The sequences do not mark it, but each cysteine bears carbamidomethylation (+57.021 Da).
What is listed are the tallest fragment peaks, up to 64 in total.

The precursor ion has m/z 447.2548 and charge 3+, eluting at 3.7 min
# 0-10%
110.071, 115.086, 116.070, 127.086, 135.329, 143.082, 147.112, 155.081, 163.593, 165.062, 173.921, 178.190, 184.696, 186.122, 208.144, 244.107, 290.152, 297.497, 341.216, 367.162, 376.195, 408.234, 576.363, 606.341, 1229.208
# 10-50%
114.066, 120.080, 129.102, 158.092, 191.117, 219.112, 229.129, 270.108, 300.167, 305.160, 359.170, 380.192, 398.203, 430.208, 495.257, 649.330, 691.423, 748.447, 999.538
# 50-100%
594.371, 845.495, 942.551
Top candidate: KPGDPPGPPRPPK
ID confidence: 0.99
Runners-up: none found
Elemental formula: C61H98N18O16; Monoisotopic mass: 1338.7408 Da; Matched intensity: 60%; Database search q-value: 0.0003; Precursor neutral mass: 1338.743 Da
Ion assignments:
147.112 y1+
341.216 y3+
594.371 y5+
691.423 y6+
748.447 y7+
845.495 y8+
942.551 y9+
398.203 b4+
495.257 b5+
649.330 b7+
999.538 b10+
129.102 y1-H2O+
208.144 b2-H2O+
380.192 b4-H2O+
127.086 internal PG-CO
155.081 internal PG
270.108 internal PGD
367.162 internal PGDP
408.234 internal GPPR

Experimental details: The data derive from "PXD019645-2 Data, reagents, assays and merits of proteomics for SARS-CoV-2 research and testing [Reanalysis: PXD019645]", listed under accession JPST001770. Peptides were produced with trypsin as the protease. Analysis was carried out on Orbitrap Fusion Lumos.